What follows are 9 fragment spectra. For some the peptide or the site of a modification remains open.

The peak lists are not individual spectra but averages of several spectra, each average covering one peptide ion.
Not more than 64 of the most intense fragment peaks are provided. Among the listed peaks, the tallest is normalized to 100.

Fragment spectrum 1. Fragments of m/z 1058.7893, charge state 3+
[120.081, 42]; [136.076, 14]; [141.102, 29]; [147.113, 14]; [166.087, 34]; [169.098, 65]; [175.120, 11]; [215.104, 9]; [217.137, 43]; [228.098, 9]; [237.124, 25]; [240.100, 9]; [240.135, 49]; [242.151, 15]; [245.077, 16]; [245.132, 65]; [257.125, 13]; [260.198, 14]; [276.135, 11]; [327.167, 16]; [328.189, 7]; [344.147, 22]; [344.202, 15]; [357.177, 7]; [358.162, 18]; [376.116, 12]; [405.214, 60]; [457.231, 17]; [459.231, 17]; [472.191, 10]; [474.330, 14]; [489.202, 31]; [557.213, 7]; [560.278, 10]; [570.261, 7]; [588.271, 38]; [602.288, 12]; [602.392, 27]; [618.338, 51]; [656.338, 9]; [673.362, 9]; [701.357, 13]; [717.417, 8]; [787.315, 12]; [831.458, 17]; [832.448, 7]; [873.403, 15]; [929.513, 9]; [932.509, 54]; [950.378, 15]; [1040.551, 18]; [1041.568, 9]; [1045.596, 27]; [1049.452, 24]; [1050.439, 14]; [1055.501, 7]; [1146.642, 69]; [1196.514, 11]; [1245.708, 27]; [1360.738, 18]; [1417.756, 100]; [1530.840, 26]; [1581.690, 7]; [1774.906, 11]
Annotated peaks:
- y1, 166.087
- y2, 237.124
- y4, 405.214
- b4, 472.191
- b6, 787.315
- b7, 950.378
- b8, 1049.452
- b9, 1196.514
- imm(F), 120.081
- imm(Y), 136.076
- b8 M+1, 1050.439
Candidates, best first:
1. GNHYWEYVFQQQPSQEDC[Carbamidomethyl]EGSSLPAAF [90%]

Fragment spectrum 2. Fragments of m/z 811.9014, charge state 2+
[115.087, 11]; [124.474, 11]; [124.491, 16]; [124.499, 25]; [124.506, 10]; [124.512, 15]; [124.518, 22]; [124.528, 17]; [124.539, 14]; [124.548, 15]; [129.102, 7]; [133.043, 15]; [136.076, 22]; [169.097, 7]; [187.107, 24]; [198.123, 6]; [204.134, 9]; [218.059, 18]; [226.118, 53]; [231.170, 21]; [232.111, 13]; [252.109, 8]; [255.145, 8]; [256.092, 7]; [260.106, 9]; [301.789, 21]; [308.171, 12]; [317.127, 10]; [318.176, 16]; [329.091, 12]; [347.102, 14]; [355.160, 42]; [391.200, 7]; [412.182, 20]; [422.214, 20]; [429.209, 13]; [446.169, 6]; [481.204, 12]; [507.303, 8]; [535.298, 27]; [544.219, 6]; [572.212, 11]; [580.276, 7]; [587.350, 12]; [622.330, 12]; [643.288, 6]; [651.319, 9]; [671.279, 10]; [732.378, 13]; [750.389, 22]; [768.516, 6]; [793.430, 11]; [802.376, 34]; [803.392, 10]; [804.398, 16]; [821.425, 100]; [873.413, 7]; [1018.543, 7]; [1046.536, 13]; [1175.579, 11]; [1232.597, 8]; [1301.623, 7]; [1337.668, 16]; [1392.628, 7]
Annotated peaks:
- y2, 231.170
- y3, 391.200
- y7, 802.376
- y8, 873.413
- b3, 308.171
- b4, 422.214
- b5, 535.298
- b6, 622.330
- b7, 750.389
- b8, 821.425
- b10, 1046.536
- b11, 1175.579
- b12, 1232.597
- b13, 1392.628
- b7-H2O, 732.378
- b8-NH3, 804.398
- a5, 507.303
- a8, 793.430
- a10, 1018.543
- p-NH3 2+, 803.392
- int GC[Carbamidomethyl]V, 317.127
- int EGC[Carbamidomethyl]-H2O, 329.091
- int EGC[Carbamidomethyl], 347.102
- int PQE, 355.160
- int PQEG, 412.182
- int EGC[Carbamidomethyl]V, 446.169
- int PQEGC[Carbamidomethyl], 572.212
- int PQEGC[Carbamidomethyl]V, 671.279
- imm(C(cam)), 133.043
Candidates, best first:
1. GIHNLSQAPQEGC[Carbamidomethyl]VL [99%]

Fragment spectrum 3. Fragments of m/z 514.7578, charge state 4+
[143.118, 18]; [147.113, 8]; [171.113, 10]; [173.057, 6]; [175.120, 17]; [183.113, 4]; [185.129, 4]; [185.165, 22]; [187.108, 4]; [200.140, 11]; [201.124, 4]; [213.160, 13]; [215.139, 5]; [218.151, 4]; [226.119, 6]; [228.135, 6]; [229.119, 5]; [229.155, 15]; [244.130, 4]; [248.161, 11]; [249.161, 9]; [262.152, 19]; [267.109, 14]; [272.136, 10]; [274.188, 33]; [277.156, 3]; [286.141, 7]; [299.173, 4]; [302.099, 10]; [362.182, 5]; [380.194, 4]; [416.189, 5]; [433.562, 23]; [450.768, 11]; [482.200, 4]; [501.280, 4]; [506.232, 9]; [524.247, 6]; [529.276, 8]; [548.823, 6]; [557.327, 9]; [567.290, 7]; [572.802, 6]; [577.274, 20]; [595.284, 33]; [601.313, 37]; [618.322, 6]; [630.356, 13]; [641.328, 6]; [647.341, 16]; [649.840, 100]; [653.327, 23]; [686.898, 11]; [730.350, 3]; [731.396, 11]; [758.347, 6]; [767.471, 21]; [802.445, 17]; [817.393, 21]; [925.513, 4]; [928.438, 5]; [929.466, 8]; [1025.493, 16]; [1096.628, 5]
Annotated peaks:
- y1, 175.120
- y2, 274.188
- y7 2+, 450.768
- y9 2+, 572.802
- y10 2+, 601.313
- y11 2+, 649.840
- y11 3+, 433.562
- b2, 267.109
- b3, 380.194
- b5, 524.247
- b6, 595.284
- b7, 758.347
- y11-NH3 2+, 641.328
- b3-H2O, 362.182
- b5-H2O, 506.232
- b6-H2O, 577.274
- a6, 567.290
- a7, 730.350
- int IG-CO, 143.118
- int IG, 171.113
- int GD, 173.057
- int EV-CO, 201.124
- int EV, 229.119
- int GDE, 302.099
Candidates, best first:
1. HEIGSAYPGDEVREIEVR [99%]

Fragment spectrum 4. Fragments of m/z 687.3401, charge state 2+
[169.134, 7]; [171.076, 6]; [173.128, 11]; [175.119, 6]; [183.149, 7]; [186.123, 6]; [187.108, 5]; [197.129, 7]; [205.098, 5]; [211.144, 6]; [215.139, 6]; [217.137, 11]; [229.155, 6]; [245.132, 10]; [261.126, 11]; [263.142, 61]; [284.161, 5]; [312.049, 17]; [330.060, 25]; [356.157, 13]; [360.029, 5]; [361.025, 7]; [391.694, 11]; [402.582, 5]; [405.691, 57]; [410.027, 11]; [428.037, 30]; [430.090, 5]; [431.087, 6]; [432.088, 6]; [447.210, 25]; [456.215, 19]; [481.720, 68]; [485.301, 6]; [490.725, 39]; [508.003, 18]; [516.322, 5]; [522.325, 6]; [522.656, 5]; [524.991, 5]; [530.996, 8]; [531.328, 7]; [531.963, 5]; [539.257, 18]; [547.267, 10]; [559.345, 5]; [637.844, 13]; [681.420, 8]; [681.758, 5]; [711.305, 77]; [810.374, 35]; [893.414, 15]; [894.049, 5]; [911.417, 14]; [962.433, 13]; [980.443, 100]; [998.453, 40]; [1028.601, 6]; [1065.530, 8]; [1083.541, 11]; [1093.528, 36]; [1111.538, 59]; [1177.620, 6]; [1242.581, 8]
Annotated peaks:
- y2, 263.142
- b6, 539.257
- b8, 711.305
- b8 2+, 356.157
- b9, 810.374
- b9 2+, 405.691
- b10, 911.417
- b10 2+, 456.215
- b11, 998.453
- b12, 1111.538
- b13, 1242.581
- y2-H2O, 245.132
- b10-H2O, 893.414
- b10-H2O 2+, 447.210
- b11-H2O, 980.443
- b11-H2O 2+, 490.725
- b12-H2O, 1093.528
- b12-H2O 2+, 547.267
- a12, 1083.541
Candidates, best first:
1. HSTGGVGDVTSLML [99%]

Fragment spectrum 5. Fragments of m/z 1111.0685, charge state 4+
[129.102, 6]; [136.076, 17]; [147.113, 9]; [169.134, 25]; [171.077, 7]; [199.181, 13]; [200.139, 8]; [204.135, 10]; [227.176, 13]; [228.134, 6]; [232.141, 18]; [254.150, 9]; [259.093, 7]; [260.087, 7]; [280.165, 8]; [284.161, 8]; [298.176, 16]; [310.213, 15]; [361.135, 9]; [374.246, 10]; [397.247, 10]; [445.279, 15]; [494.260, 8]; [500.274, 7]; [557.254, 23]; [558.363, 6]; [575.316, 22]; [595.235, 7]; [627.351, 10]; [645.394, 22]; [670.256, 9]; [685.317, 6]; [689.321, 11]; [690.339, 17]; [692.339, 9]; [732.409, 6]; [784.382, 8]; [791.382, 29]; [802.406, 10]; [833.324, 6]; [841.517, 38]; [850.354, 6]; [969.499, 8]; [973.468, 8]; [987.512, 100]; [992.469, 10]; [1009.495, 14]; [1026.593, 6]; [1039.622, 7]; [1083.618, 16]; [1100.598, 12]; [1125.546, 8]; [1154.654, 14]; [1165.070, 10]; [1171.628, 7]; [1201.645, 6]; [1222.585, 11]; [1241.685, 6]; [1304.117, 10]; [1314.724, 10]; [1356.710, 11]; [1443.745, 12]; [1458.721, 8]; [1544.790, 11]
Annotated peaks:
- y1, 147.113
- y4, 445.279
- y5, 558.363
- y6, 645.394
- y8, 841.517
- y10, 1026.593
- y11, 1083.618
- y12, 1154.654
- y13, 1241.685
- y14, 1356.710
- y15, 1443.745
- y16, 1544.790
- y1-H2O, 129.102
- int VGP, 254.150
- int PVS, 284.161
- int SN[Deamidated]SA, 361.135
- int PVSL, 397.247
- imm(Y), 136.076
Candidates, best first:
1. GNFDLEGLERGIEEVGPNNVPYIVATITSN[Deamidated]SAGGQPVSLANLK [80%]

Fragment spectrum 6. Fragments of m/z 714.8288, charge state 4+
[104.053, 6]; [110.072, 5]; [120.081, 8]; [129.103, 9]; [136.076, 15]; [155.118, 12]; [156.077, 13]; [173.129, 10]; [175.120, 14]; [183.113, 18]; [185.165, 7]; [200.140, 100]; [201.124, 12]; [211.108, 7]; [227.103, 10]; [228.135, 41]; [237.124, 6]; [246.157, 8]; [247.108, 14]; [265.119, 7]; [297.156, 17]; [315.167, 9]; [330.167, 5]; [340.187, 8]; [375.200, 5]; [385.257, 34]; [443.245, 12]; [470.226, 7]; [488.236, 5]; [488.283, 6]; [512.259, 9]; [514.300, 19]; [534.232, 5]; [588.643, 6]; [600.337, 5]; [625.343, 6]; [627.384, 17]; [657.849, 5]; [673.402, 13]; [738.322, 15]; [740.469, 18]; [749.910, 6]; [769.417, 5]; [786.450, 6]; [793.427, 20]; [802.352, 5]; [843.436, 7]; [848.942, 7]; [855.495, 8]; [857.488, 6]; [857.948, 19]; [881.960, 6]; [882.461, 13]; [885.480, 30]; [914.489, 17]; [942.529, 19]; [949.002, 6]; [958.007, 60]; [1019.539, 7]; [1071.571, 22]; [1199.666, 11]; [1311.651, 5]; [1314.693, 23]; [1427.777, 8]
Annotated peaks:
- y1, 156.077
- y5, 534.232
- y7, 738.322
- b3, 315.167
- b14 2+, 802.352
- b3-H2O, 297.156
- imm(M), 104.053
- imm(H), 110.072
- imm(F), 120.081
- imm(Y), 136.076
Candidates, best first:
1. GKEHVEYDNPYDVGMTGLIGFSSGFH [60%]

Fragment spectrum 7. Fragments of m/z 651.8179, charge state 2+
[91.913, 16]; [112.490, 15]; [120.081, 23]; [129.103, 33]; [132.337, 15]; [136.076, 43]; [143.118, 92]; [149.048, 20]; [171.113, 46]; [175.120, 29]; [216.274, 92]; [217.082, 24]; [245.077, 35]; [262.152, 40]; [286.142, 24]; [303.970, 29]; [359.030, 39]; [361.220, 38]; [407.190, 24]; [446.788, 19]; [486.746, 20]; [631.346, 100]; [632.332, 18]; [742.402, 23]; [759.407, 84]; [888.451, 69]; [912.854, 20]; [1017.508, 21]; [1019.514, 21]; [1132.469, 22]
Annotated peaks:
- y1, 175.120
- y2, 262.152
- y3, 361.220
- y6, 631.346
- y7, 759.407
- y8, 888.451
- y9, 1017.508
- b2, 171.113
- b3, 286.142
- y7-NH3, 742.402
- a2, 143.118
- int N[Deamidated]E-CO, 217.082
- int N[Deamidated]E, 245.077
Candidates, best first:
1. GLN[Deamidated]EEQGNVVSR [99%]

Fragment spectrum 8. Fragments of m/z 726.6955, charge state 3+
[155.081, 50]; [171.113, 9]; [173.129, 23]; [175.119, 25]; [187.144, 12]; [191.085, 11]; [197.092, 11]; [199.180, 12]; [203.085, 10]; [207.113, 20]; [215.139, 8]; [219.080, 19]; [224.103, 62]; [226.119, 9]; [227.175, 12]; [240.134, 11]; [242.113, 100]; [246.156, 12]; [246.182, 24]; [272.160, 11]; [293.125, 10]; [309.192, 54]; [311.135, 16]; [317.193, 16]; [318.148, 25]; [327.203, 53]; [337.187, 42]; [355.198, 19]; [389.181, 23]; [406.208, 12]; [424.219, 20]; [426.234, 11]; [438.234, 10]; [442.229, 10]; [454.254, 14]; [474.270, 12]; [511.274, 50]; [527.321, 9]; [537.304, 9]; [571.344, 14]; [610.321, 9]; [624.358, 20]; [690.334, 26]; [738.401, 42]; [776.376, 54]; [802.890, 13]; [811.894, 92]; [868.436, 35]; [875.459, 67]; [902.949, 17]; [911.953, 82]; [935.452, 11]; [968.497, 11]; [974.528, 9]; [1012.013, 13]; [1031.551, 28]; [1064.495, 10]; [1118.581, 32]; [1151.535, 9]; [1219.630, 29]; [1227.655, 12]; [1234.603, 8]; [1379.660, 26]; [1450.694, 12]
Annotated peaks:
- y1, 175.119
- y2, 246.156
- y3, 317.193
- y4, 454.254
- y5, 511.274
- y6, 624.358
- b2, 155.081
- b3, 242.113
- b4, 355.198
- b5, 442.229
- b3-H2O, 224.103
- b4-H2O, 337.187
- b5-H2O, 424.219
- b6-H2O, 537.304
- a4, 327.203
- int SIA, 272.160
Candidates, best first:
1. GPSISIATAC[Carbamidomethyl]TSGVHN[Deamidated]IGHAAR [90%]

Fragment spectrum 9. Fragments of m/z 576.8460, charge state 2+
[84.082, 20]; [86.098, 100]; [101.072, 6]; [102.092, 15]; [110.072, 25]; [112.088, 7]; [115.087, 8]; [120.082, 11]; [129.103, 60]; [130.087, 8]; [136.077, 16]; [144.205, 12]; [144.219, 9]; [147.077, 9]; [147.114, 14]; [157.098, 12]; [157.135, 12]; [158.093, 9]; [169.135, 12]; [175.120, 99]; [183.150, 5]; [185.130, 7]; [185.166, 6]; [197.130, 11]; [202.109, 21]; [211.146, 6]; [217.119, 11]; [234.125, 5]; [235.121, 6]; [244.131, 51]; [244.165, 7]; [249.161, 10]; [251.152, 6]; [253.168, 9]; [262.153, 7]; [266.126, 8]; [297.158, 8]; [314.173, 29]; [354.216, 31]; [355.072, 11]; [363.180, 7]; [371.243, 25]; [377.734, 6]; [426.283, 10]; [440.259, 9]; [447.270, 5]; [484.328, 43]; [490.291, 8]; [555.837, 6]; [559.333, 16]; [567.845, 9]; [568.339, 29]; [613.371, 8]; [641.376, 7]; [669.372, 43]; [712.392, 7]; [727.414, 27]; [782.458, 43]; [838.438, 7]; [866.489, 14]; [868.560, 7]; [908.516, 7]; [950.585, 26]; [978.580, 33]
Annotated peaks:
- y1, 175.120
- y3, 371.243
- y4, 484.328
- y5, 613.371
- y6, 727.414
- b2, 157.098
- b4, 426.283
- b6, 669.372
- b7, 782.458
- b8 2+, 440.259
- b9, 978.580
- y1-NH3, 158.093
- y3-NH3, 354.216
- y7-NH3, 866.489
- y8-NH3 2+, 490.291
- b5-NH3 2+, 262.153
- a2, 129.103
- a6, 641.376
- a9, 950.585
- p-H2O 2+, 567.845
- p-NH3 2+, 568.339
- int PV-CO, 169.135
- int LP-CO, 183.150
- int PV, 197.130
- int LP, 211.146
- imm(L/I), 86.098
- imm(R-NH3), 112.088
Candidates, best first:
1. GVLRNELPVR [99%]

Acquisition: The biological source of the sample is Escherichia coli. Fragmentation used: HCD.